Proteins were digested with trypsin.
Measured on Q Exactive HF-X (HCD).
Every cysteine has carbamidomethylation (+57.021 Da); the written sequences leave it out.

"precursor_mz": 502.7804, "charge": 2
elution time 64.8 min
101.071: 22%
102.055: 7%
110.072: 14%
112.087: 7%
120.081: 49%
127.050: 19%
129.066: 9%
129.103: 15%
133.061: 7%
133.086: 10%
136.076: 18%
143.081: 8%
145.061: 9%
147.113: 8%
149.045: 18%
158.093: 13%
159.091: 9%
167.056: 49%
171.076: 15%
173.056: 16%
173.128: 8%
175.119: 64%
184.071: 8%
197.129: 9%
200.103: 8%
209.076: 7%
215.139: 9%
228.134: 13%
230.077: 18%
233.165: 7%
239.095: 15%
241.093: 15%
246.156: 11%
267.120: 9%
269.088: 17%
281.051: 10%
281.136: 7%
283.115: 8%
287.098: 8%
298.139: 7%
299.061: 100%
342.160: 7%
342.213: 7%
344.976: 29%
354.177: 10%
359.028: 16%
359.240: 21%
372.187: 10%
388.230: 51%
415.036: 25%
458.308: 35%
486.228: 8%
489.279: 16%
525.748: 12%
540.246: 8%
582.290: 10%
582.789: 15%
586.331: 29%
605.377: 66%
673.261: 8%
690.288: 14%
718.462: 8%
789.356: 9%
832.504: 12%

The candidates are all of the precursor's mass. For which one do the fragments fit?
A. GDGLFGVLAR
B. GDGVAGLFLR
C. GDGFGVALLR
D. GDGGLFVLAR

Answer: D
b and y ions that find a matching peak: 7 for A, 5 for B, 4 for C and 10 for D.

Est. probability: 0.99
Explained peaks: 175.119 is y1, 246.156 is y2, 359.240 is y3, 458.308 is y4, 605.377 is y5, 718.462 is y6, 832.504 is y8, 173.056 is b2, 230.077 is b3, 287.098 is b4, 158.093 is y1-NH3, 342.213 is y3-NH3, 269.088 is b4-H2O, 145.061 is a2, 228.134 is int. GGL, 112.087 is Imm-R-NH3, 120.081 is Imm-F